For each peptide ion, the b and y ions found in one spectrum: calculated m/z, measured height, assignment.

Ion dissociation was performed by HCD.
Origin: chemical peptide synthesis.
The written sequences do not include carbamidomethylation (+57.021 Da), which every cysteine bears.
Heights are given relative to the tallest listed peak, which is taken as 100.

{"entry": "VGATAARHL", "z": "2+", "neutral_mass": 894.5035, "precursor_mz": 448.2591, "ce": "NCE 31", "masses": [132.102, 157.097, 228.134, 269.161, 284.172, 329.182, 334.696, 370.214, 382.712, 398.725, 400.219, 425.262, 471.256, 496.299, 567.336, 627.357, 668.384, 739.421, 764.416, 796.442], "heights": [2, 46, 14, 8, 6, 4, 23, 12, 5, 30, 5, 9, 2, 37, 55, 6, 61, 30, 3, 100], "ion": ["y1", "b2", "b3", "y2", "y5 2+", "b4", "y6 2+", "y7 2+", "b8 2+", "y8 2+", "b5", "y3", "b6", "y4", "y5", "b7", "y6", "y7", "b8", "y8"]}

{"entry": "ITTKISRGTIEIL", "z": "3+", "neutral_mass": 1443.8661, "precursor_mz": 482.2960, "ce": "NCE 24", "masses": [132.102, 215.139, 245.186, 401.245, 479.788, 536.330, 600.851, 615.874, 644.398, 657.393, 666.398, 1200.695], "heights": [36, 5, 7, 2, 2, 7, 100, 1, 1, 49, 2, 6], "ion": ["y1", "b2", "y2", "y7 2+", "b9 2+", "b10 2+", "b11 2+", "y11 2+", "b6", "b12 2+", "y12 2+", "b11"]}

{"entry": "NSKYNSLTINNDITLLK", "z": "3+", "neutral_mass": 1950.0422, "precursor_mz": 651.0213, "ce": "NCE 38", "masses": [147.113, 187.144, 202.082, 260.197, 304.145, 330.177, 347.661, 373.281, 454.727, 474.329, 493.241, 568.291, 587.413, 607.283, 694.315, 702.440, 807.400, 816.483, 846.434, 908.447, 930.525, 1043.609, 1144.657], "heights": [65, 96, 28, 74, 3, 24, 10, 50, 13, 100, 41, 3, 45, 24, 77, 31, 18, 42, 3, 17, 90, 22, 17], "ion": ["y1", "y3 2+", "b2", "y2", "b5 2+", "b3", "b6 2+", "y3", "b8 2+", "y4", "b4", "b10 2+", "y5", "b5", "b6", "y6", "b7", "y7", "b15 2+", "b8", "y8", "y9", "y10"]}

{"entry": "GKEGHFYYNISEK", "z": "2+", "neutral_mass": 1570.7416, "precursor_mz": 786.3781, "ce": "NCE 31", "masses": [147.113, 186.124, 276.155, 315.166, 363.187, 372.188, 476.271, 509.247, 548.746, 590.314, 600.788, 605.288, 629.299, 648.804, 656.315, 693.820, 713.325, 753.378, 819.378, 916.441, 982.442, 1063.510, 1096.485, 1200.568, 1209.569, 1257.590, 1296.601, 1386.632, 1425.643], "heights": [54, 30, 26, 29, 100, 9, 18, 57, 18, 23, 25, 16, 26, 10, 49, 66, 19, 29, 31, 56, 25, 68, 36, 20, 52, 36, 18, 18, 18], "ion": ["y1", "b2", "y2", "b3", "y3", "b4", "y4", "b5", "b9 2+", "y5", "y9 2+", "b10 2+", "y10 2+", "b11 2+", "b6", "y11 2+", "b12 2+", "y6", "b7", "y7", "b8", "y8", "b9", "y9", "b10", "y10", "b11", "y11", "b12"]}

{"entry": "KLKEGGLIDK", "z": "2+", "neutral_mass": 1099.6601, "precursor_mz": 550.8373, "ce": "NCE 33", "masses": [147.113, 242.186, 262.140, 370.281, 375.224, 430.248, 477.785, 486.790, 499.324, 602.351, 726.451, 731.393, 839.535, 859.488, 954.562, 972.572], "heights": [75, 31, 69, 11, 17, 25, 11, 17, 6, 33, 31, 58, 42, 100, 33, 69], "ion": ["y1", "b2", "y2", "b3", "y3", "y8 2+", "b9 2+", "y9 2+", "b4", "y6", "b7", "y7", "b8", "y8", "b9", "y9"]}